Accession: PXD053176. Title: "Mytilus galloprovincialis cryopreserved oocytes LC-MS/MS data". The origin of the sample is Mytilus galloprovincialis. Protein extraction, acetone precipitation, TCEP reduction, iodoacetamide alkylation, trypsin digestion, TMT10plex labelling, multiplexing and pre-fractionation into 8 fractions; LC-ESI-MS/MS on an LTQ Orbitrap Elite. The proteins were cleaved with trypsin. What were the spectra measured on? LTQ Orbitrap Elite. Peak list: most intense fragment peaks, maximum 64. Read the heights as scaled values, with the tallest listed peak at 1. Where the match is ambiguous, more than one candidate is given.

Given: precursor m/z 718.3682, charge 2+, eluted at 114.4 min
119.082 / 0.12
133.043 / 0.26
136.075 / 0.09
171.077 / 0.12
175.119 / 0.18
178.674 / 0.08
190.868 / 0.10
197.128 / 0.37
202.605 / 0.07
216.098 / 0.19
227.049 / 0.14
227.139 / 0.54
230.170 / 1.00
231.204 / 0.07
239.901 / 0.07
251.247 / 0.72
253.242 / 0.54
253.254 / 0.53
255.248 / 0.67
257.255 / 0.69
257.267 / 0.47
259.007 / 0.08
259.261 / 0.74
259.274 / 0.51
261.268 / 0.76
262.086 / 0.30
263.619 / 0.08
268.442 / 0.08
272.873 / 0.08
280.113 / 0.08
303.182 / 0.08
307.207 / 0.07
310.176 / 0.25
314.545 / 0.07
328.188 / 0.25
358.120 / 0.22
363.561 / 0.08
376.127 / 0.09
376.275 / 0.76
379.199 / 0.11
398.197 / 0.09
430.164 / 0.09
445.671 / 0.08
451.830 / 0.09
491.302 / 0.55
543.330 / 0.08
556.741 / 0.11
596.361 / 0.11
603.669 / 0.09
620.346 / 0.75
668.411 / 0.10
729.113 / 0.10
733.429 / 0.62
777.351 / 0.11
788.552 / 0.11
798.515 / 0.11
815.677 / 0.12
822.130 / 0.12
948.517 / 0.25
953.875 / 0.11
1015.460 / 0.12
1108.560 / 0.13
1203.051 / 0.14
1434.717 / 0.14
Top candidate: [+42.0106]-AITC[+57.0215]SQLEDK[+229.1629] - 0.99
Modifications: acetylation on the N-terminus, carbamidomethylation on C4 and a TMT 6/10/11-plex tag on K10
Formula: C57[13C]4H103N14[15N]O22S
Calculated mass: 1434.7227 Da
Precursor mass error: -0.6 ppm
Intensity explained: 35%
Neutral mass: 1434.722 Da
Fragment matches: 133.043: C(cam) immonium | 227.139: b2 | 230.170: intact tag | 310.176: b3-18 | 328.188: b3 | 358.120: internal C[+57.0215]SQ-18 | 376.127: internal C[+57.0215]SQ | 376.275: y1 | 491.302: y2 | 620.346: y3 | 733.429: y4 | 948.517: y6 | 1108.560: y7